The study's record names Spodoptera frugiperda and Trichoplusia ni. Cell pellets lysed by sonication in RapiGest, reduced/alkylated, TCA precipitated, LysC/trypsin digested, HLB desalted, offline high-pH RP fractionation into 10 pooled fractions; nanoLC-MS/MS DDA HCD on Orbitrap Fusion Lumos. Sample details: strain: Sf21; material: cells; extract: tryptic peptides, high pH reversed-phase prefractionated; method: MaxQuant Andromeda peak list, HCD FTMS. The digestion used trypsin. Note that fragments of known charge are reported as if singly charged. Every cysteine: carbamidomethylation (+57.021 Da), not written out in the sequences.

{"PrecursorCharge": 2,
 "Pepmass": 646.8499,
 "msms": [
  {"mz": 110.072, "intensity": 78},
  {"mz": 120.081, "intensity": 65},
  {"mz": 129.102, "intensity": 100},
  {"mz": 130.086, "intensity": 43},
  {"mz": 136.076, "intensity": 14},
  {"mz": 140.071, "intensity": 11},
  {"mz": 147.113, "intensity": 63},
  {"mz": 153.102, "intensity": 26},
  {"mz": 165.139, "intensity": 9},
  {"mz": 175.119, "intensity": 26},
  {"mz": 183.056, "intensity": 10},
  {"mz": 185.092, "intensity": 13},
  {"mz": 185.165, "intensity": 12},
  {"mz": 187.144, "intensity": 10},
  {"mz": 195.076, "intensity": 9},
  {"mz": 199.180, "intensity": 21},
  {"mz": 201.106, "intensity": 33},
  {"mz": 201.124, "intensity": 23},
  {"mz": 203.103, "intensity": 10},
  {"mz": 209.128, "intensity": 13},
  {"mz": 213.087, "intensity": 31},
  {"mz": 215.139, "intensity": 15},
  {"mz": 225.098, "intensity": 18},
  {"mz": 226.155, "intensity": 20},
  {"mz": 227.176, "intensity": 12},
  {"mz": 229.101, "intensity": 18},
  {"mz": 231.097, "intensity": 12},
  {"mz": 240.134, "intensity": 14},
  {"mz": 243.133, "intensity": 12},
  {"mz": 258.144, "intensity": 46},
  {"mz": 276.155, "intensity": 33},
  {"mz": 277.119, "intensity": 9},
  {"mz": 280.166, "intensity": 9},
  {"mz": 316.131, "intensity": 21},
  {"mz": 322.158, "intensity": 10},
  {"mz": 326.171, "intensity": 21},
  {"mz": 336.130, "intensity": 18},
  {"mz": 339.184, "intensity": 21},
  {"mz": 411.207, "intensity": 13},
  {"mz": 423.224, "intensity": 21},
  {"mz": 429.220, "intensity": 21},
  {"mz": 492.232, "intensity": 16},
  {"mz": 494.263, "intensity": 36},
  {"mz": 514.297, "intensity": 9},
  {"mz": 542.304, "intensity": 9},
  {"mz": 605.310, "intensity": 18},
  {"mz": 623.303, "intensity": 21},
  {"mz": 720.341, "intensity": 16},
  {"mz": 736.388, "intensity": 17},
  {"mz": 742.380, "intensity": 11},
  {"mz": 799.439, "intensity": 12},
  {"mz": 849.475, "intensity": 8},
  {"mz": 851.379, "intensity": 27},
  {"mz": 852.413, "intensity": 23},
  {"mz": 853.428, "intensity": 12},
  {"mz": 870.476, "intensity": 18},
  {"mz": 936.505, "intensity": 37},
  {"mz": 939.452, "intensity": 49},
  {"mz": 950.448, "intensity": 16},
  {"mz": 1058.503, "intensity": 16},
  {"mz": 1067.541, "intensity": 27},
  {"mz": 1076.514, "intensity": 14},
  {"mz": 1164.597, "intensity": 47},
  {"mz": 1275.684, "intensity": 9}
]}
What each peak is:
120.08,F immonium
129.10,y1-H2O
130.09,y1-NH3
147.11,y1
209.13,b2-NH3
226.16,b2
258.14,y2-H2O
276.16,y2
316.13,int(PMS)
339.18,b3-H2O
423.22,y3
429.22,int(PMSL)
494.26,y4
542.30,int(PMSLI)
623.30,y5
736.39,y6
799.44,b7
849.48,y7
870.48,b8
936.51,y8
1067.54,y9
1164.60,y10
Best hit: KPMSLIEAFEK (99%)
PTMs: none | Theoretical neutral mass: 1291.6846 Da | Bonds covered: 10 of 10